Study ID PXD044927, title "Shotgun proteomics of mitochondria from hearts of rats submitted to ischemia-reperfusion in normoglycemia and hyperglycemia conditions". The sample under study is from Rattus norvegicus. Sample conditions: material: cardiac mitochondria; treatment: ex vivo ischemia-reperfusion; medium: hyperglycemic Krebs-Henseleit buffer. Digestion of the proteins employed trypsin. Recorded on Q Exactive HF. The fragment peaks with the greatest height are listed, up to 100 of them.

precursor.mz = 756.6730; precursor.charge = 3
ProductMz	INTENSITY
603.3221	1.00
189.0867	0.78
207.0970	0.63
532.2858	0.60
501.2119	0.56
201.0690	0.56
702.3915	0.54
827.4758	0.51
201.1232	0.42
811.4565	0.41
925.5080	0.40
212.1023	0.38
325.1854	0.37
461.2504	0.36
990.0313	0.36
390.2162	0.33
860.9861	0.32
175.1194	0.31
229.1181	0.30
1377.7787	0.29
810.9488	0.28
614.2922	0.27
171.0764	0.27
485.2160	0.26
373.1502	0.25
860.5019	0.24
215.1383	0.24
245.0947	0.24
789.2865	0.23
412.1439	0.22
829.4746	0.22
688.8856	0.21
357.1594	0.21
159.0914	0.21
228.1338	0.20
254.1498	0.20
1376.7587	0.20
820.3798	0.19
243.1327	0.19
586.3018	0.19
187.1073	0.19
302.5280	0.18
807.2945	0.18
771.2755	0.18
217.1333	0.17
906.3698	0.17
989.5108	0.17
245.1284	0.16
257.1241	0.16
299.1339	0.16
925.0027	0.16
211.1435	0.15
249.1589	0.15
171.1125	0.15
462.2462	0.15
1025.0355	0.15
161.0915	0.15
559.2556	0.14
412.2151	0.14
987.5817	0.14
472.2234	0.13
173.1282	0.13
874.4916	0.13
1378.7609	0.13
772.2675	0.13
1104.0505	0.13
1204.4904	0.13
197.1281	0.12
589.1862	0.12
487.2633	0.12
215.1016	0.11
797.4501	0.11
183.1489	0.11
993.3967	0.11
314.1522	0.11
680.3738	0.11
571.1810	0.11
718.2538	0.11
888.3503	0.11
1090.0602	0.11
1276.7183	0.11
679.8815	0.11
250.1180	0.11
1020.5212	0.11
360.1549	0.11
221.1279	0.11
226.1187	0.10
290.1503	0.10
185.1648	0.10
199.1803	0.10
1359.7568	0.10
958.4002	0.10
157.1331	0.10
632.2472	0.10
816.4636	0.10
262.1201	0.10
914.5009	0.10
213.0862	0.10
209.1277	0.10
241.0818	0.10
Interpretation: STGC(nem)DFAVSPNLMPM(ox)QQIST (prob. 0.80) / STGC(nem)DFAVSPNLM(ox)PMQQIST (prob. 0.05)
These differ only in where the modification sits.
Source protein: Succinyl-CoA:3-ketoacid coenzyme A transferase 1, mitochondrial (Oxct1, B2GV06); Observed mass: 2266.997 Da
Peak labels for the leading candidate: 161.0915 -> a2 | 171.0764 -> b2-H2O | 189.0867 -> b2 | 207.0970 -> y2 | 571.1810 -> b5-H2O | 589.1862 -> b5 | 718.2538 -> b6-H2O | 789.2865 -> b7-H2O | 807.2945 -> b7 | 820.3798 -> y7 | 888.3503 -> b8-H2O | 906.3698 -> b8 | 993.3967 -> b9 | 1204.4904 -> b11